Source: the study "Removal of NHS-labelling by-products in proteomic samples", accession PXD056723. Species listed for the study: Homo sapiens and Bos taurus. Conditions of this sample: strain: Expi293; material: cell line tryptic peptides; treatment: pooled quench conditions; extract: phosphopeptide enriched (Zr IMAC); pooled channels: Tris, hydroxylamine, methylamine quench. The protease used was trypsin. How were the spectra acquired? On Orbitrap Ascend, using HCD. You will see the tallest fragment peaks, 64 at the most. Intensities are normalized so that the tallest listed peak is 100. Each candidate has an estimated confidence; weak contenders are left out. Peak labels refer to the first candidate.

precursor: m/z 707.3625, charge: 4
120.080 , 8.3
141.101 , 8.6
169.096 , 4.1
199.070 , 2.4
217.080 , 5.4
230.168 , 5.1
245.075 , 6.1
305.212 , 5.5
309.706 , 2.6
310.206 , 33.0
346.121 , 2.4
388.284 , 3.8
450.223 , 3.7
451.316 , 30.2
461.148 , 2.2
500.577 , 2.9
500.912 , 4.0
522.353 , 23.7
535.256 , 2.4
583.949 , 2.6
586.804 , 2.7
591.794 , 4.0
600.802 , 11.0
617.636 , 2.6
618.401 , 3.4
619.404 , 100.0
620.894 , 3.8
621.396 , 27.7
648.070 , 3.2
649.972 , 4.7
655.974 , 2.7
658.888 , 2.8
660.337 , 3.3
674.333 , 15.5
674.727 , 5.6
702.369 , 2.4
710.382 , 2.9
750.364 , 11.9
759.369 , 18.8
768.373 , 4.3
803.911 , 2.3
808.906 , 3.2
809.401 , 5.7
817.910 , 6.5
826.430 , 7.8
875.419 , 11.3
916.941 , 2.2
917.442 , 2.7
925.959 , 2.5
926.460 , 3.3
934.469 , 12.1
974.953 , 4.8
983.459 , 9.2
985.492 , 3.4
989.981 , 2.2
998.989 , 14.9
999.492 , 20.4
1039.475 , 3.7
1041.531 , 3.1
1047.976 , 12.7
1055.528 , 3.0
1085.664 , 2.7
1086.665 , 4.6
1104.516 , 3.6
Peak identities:
120.080	imm F
141.101	int PA-CO
169.096	int PA
199.070	int DT-H2O
217.080	int DT
245.075	int DE
305.212	tag ion
310.206	y3++
346.121	int TDE
450.223	b4++
451.316	y1
461.148	int DTDE
522.353	y2
535.256	b6-H2O++
583.949	b12+++
591.794	b7-H2O++
600.802	b7++
617.636	b13+++
619.404	y3
655.974	b14+++
674.333	b8++
759.369	b10-H2O++
768.373	b10++
808.906	b11-H2O++
809.401	b11-NH3++
817.910	b11++
826.430	b12-H3PO4++
875.419	b12++
916.941	b13-H2O++
917.442	b13-H2O++ isotope
934.469	b14-H3PO4++
974.953	b14-NH3++
983.459	b14++
998.989	b15-H3PO4++
999.492	b15-H3PO4++ isotope
1039.475	b15-NH3++
1047.976	b15++
1055.528	b16-H3PO4++
1104.516	b16++
Likeliest peptide: (tmtpro)-RRS(ph)DSTLFSTVDTDEIPAK(tmtpro)
Match probability: 45%
Other contenders: (tmtpro)-RRSDS(ph)TLFSTVDTDEIPAK(tmtpro) 35%; (tmtpro)-RRSDST(ph)LFSTVDTDEIPAK(tmtpro) 15%
From protein: Sentrin-specific protease 2 (SENP2, Q9HC62)
Organism: Homo sapiens
Measured neutral mass: 2825.421 Da